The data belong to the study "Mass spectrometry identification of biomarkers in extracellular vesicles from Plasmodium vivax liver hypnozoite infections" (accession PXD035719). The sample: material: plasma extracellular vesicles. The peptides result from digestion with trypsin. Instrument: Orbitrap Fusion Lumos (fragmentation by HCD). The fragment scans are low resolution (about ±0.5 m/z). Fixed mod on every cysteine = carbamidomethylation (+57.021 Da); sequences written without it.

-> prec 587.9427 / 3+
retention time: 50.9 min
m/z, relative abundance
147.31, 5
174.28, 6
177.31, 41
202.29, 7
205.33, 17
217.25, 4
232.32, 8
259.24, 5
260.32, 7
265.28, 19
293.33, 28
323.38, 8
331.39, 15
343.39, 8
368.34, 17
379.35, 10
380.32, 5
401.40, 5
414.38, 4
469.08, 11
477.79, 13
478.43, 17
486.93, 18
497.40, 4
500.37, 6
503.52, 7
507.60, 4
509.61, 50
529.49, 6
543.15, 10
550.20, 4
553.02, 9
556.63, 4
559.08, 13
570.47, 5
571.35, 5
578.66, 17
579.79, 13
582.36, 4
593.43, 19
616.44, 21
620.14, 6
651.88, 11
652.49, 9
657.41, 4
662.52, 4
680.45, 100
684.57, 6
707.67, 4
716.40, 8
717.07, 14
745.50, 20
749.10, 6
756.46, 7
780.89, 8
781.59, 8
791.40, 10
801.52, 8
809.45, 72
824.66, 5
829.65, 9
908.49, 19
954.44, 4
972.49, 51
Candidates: {"NSEEFAAAM(+15.99)SRYELK": "90%"}
Elemental formula: C75H116N20O27S
Precursor mass error: +1.3 ppm
Explained intensity: 9%
Stretches of unproven order: A8-E13
Assigned peaks:
| m/z | ion |
|---|---|
| 147.31 | y1 +K |
| 260.32 | y2 +L |
| 507.60 | y8++ |
| 543.15 | y9++ +A |
| 578.66 | y10++ +A |
| 651.88 | y11++ +F |
| 716.40 | y12++ +E |
| 780.89 | y13++ +E |
| 824.66 | y14++ +S |